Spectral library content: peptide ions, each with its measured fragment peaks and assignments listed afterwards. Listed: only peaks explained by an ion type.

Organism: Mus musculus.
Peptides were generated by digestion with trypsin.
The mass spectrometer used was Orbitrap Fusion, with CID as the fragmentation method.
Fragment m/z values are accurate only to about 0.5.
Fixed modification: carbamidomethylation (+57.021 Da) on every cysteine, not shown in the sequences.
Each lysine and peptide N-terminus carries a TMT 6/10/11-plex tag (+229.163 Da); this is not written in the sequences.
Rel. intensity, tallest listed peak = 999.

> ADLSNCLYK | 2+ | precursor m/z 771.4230
273.3	32	a1
301.4	125	b1
376.4	280	y1
416.4	890	b2
501.5	33	a3
529.5	224	b3
539.5	372	y2
616.5	149	b4
652.5	141	y3
730.5	167	b5
762.8	631	precursor-H2O++
812.5	200	y4
890.5	180	b6
891.6	28	b6 iso1
909.5	51	y5-NH3
926.6	184	y5
975.7	85	a7
1003.6	291	b7
1013.7	510	y6
1109.7	33	y7-NH3
1126.7	999	y7
1127.7	66	y7 iso1
1138.7	47	a8
1166.7	294	b8
1167.5	27	b8 iso1
1224.6	26	y8-NH3
1241.8	322	y8
Estimated confidence: 99%

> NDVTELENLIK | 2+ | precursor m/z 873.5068
344.4	89	b1
376.4	630	y1
459.4	999	b2
489.5	227	y2
558.5	299	b3
602.6	142	y3
659.5	297	b4
716.6	519	y4
770.4	112	b5-H2O
788.5	510	b5
845.6	436	y5
901.7	243	b6
958.7	327	y6
1030.6	580	b7
1031.6	93	b7 iso1
1087.8	642	y7
1144.7	292	b8
1188.8	645	y8
1257.8	562	b9
1287.9	686	y9
1288.8	143	y9 iso1
1353.9	85	b10-NH3
1370.9	547	b10
1403.0	138	y10
Estimated confidence: 99%

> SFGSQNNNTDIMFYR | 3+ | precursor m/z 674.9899
338.3	534	y2
483.1	620	b7++
485.4	667	y3
590.6	962	b9++
616.4	890	y4
704.7	999	b11++
729.5	300	y5
736.5	319	b5
737.6	191	b5 iso1
770.3	742	b12++
843.9	732	b13++
844.5	943	y6
845.6	579	y6 iso1
850.6	186	b6
945.6	308	y7
Estimated confidence: 99%